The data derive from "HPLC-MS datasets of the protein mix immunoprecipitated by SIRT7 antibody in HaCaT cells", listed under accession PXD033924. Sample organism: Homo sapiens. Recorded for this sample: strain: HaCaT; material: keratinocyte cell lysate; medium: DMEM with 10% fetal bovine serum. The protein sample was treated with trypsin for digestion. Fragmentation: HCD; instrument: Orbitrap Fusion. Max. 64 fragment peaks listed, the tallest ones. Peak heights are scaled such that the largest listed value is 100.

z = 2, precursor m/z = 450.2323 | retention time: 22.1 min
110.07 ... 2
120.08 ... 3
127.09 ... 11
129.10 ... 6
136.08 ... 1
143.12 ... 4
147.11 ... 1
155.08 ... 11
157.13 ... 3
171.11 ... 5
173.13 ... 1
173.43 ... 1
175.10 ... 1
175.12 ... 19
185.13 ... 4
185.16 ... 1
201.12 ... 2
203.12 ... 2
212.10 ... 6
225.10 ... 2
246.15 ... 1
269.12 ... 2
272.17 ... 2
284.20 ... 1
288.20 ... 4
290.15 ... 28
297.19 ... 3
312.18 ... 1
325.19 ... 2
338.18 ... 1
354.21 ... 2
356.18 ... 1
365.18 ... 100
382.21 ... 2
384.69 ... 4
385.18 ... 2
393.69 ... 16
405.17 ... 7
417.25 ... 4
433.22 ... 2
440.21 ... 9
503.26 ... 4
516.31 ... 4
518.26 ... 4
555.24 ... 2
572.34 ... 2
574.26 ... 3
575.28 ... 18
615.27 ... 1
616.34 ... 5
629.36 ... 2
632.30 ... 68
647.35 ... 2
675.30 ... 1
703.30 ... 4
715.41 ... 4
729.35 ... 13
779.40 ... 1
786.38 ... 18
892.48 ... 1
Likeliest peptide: LGPGGLDDR - confident
Chemical formula: C37H62N12O14 | Precursor mass error: -0.9 ppm | Intensity explained: 81% | Backbone bonds with an ion: 8 of 8 | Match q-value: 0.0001 | Protein: Plakophilin-3 (PKP3, Q9Y446) | Residues: 186-194 | Order not fixed by the main ion series: none
Annotated peaks: 127.09 [int(GP-CO)], 143.12 [a2], 155.08 [int(GP)], 171.11 [b2], 175.12 [y1], 212.10 [int(GPG)], 269.12 [int(GPGG)], 290.15 [y2], 297.19 [a4], 325.19 [b4], 354.21 [a5], 356.18 [y7-H2O²⁺], 365.18 [y7²⁺], 382.21 [b5], 384.69 [y8-H2O²⁺], 393.69 [y8²⁺], 405.17 [y3], 440.21 [int(PGGLD)], 518.26 [y4], 555.24 [int(PGGLDD)], 575.28 [y5], 615.27 [y6-NH3], 632.30 [y6], 729.35 [y7], 786.38 [y8]